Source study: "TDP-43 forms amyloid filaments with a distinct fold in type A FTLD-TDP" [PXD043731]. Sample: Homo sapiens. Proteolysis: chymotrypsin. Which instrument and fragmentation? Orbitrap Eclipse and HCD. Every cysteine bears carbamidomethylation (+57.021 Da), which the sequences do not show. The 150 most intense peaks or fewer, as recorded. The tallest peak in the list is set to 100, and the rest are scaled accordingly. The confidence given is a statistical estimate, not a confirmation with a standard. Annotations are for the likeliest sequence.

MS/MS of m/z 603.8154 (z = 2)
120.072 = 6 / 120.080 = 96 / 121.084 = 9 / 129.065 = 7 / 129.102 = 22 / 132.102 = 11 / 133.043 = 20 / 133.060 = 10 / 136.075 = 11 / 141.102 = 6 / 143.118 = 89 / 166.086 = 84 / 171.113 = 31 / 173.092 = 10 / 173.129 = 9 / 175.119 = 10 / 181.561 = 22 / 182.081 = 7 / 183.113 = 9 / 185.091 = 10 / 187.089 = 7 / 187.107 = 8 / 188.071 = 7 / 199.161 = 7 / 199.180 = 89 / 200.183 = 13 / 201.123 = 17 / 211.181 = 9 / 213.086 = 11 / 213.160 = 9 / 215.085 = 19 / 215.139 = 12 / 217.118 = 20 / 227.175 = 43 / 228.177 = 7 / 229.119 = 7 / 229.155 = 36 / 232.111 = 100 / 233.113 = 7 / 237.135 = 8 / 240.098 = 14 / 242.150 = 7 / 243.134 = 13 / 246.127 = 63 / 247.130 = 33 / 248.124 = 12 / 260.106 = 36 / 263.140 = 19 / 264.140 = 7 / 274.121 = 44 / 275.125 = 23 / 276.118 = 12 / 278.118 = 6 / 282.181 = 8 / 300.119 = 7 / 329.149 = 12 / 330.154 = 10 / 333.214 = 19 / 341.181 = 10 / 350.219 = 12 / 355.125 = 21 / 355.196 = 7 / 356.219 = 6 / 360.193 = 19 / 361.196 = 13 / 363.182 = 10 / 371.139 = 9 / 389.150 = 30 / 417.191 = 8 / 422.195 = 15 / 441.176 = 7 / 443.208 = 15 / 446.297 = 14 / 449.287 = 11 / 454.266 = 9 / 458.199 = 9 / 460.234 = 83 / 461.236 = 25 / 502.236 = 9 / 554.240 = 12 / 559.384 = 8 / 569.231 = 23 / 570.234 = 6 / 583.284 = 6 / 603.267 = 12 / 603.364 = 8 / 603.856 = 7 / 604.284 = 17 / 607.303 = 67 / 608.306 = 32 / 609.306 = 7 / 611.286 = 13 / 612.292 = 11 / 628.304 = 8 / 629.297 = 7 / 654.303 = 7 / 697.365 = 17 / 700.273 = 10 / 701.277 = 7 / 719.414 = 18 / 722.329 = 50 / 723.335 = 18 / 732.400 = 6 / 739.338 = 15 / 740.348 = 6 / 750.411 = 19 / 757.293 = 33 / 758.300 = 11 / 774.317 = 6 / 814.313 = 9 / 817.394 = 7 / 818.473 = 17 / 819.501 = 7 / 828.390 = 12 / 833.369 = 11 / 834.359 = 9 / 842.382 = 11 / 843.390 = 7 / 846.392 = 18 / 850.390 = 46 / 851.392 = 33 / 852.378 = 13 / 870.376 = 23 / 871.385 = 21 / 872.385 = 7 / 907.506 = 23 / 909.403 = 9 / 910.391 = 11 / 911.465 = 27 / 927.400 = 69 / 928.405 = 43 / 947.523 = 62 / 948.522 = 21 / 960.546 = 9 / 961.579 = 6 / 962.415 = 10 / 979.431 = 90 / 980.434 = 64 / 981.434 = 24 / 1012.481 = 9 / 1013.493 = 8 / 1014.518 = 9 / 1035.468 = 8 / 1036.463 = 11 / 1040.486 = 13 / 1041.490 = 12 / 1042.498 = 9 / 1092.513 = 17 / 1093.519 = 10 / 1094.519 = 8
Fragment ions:
* 333.214 = y3 +SVK
* 446.297 = y4 +I
* 559.384 = y5 +I
* 719.414 = y6 +C
* 818.473 = y7 +V
* 947.523 = y8 +E
* 260.106 = b2 +CV
* 389.150 = b3 +E
* 129.102 = y1-H2O
* 229.155 = y2-NH3
* 371.139 = b3-H2O
* 133.043 = a1
* 232.111 = a2
* 233.113 = a2 isotope
* 948.522 = y8 isotope
Best match: CVEVCIISVK
Confidence: 0.98
Mods: only the fixed ones; Mass error: +1.2 ppm; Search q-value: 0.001; Measured neutral mass: 1205.616 Da; Cleavage: one end was not made by the enzyme; Residues the ladder does not order: C1-V2, S8-K10